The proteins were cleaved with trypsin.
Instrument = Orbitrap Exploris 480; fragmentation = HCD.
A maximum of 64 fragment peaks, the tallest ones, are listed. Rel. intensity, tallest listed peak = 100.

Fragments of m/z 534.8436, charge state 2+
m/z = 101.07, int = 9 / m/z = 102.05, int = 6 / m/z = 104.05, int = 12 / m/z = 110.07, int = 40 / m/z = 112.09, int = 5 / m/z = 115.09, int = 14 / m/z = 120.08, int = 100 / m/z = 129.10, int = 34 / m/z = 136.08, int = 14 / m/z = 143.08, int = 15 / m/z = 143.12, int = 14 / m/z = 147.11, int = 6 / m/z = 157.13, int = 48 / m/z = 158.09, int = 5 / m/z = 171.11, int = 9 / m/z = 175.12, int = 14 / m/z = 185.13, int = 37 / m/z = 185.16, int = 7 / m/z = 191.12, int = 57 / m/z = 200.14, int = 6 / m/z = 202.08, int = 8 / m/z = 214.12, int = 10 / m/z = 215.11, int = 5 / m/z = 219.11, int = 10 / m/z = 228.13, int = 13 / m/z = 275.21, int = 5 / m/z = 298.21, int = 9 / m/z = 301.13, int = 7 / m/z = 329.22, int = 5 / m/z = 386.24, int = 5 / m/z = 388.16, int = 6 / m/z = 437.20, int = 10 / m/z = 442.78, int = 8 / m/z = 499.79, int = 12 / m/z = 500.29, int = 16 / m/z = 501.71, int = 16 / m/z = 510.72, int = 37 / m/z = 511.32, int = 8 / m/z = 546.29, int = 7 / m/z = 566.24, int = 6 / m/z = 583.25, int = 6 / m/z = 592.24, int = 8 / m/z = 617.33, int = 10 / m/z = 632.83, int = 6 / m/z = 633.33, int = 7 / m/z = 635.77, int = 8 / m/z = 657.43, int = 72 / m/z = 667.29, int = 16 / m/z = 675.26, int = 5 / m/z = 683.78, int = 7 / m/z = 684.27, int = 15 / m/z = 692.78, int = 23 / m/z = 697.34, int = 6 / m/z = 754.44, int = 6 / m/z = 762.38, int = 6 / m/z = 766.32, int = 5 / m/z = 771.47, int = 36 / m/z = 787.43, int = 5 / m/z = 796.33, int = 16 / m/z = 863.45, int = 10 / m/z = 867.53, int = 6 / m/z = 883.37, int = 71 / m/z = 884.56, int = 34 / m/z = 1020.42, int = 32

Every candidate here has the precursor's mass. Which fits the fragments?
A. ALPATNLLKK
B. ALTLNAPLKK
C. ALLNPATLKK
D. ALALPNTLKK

Best fit: C
In terms of matched b and y ions, the counts are 5 for A, 5 for B, 10 for C and 5 for D.

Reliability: 99%
Ions assigned:
129.10  y1-H2O
147.11  y1
157.13  a2
185.13  b2
275.21  y2
298.21  b3
329.22  y6(2+)
386.24  y7(2+)
442.78  y8(2+)
511.32  int PATLK
657.43  y6
771.47  y7
867.53  y8-NH3
884.56  y8
Likely co-fragmented peptide: AFNSYHSETEMMR, 3+, precursor 534.90. Ions: y1 175.12, b2 219.11, y3 437.20, y4 566.24, b5 583.25, y5 667.29, y6 796.33, y7 883.37, y8 1020.42